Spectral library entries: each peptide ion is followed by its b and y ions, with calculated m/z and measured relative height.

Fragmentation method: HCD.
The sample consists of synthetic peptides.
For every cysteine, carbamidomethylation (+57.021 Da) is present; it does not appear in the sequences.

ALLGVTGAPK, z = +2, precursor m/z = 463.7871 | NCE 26
(147.113, 1%) "y1"
(185.128, 52%) "b2"
(244.166, 15%) "y2"
(286.674, 1%) "y6^2+"
(298.213, 7%) "b3"
(315.203, 2%) "y3"
(355.234, 4%) "b4"
(371.727, 28%) "y8^2+"
(372.224, 15%) "y4"
(428.269, 3%) "y9^2+"
(454.302, 1%) "b5"
(473.272, 21%) "y5"
(555.350, 1%) "b6"
(572.340, 13%) "y6"
(612.372, 1%) "b7"
(629.362, 97%) "y7"
(683.409, 1%) "b8"
(742.446, 100%) "y8"
(855.530, 1%) "y9"

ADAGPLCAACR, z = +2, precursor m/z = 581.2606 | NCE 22
(175.119, 10%) "y1"
(187.071, 11%) "b2"
(258.108, 17%) "b3"
(315.130, 27%) "b4"
(335.150, 13%) "y2"
(406.187, 19%) "y3"
(424.199, 99%) "y7^2+"
(452.710, 72%) "y8^2+"
(477.224, 31%) "y4"
(488.229, 100%) "y9^2+"
(525.267, 14%) "b6"
(545.742, 12%) "y10^2+"
(637.254, 46%) "y5"
(685.297, 10%) "b7"
(750.339, 8%) "y6"
(756.334, 7%) "b8"
(827.372, 6%) "b9"
(847.391, 67%) "y7"
(904.413, 34%) "y8"
(975.450, 11%) "y9"
(987.402, 2%) "b10"

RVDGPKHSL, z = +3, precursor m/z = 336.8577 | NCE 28
(110.071, 36%) "Imm-H"
(132.102, 13%) "y1"
(219.134, 21%) "y2"
(256.177, 13%) "b2"
(291.174, 14%) "y5^2+"
(319.685, 42%) "y6^2+"
(371.204, 100%) "b3"
(395.720, 17%) "b7^2+"
(428.225, 18%) "b4"
(439.236, 34%) "b8^2+"
(525.278, 13%) "b5"
(653.373, 37%) "b6"